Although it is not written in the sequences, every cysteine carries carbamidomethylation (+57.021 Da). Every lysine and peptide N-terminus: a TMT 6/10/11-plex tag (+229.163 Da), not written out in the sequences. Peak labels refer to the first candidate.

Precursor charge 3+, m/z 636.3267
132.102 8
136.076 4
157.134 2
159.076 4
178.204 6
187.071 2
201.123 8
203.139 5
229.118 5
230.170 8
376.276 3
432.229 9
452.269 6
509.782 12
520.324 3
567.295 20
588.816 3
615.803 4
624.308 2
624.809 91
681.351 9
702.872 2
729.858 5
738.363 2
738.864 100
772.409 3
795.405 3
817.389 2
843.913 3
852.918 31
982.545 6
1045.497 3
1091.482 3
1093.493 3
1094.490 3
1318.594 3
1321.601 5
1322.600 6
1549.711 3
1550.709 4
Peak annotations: 132.10 = y1 | 203.14 = y2 | 432.23 = b2 | 452.27 = b4++ | 509.78 = b5++ | 567.30 = b6++ | 624.81 = b7++ | 681.35 = b8++ | 738.86 = b9++ | 795.41 = b10++ | 852.92 = b11++ | 615.80 = b7-H2O++ | 729.86 = b9-H2O++ | 843.91 = b11-H2O++ | 159.08 = internal-DA-CO | 187.07 = internal-DA | 201.12 = internal-DI-CO | 229.12 = internal-DI | 230.17 = intact tag
Suggested sequence: SDNKDDDIDIDAI - high, 99%
PTMs: only the fixed ones; Monoisotopic mass: 1905.9573 Da; Cleavages seen: 10 of 12; Neutral mass: 1905.958 Da; Order not shown by the fragments: S1-D2, N3-K4

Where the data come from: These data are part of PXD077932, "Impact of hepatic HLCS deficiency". Sample organism: Mus musculus. Recorded for this sample: run type: fraction series; material: liver; genotype: Hlcs floxed; time: 24 h fasted; tmt mix: eGFP-injected control and iCre-injected Hlcs liver knockout; fraction: 6. Protease used: trypsin. Fragmentation by HCD; spectra measured on Orbitrap Fusion Lumos.